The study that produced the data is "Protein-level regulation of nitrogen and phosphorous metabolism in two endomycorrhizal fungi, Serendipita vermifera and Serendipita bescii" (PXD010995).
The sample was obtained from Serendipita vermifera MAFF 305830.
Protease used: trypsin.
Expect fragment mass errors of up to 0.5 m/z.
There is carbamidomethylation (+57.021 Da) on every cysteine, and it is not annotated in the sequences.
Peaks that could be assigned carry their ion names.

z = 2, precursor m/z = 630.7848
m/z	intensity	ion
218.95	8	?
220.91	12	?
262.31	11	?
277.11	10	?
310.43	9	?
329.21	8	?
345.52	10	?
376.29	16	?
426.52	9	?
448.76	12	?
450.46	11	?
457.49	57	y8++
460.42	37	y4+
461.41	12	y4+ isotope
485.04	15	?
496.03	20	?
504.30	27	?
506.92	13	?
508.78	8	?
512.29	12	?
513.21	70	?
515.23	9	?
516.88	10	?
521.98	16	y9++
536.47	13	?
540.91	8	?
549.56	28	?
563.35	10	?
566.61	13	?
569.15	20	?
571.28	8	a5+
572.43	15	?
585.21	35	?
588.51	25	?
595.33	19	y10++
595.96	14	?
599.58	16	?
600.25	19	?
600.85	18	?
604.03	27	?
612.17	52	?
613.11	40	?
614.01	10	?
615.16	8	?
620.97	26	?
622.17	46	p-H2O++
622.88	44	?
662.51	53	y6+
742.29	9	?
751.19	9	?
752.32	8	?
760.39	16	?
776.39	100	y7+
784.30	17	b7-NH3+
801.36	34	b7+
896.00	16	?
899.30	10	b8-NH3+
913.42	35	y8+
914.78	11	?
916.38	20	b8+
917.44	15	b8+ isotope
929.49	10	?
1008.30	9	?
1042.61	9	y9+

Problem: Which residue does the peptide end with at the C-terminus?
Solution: R, arginine.

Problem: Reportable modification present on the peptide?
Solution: No, none to report.

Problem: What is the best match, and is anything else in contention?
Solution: AFEHNSDDAVR
Confidence in the match: 99%

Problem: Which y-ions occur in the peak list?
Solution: y4, y6, y7, y8, y9 and y10.

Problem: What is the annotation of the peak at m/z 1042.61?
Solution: m/z: 1042.61 | Ion: y9+ | Description: the last 9 residues (EHNSDDAVR), charge 1+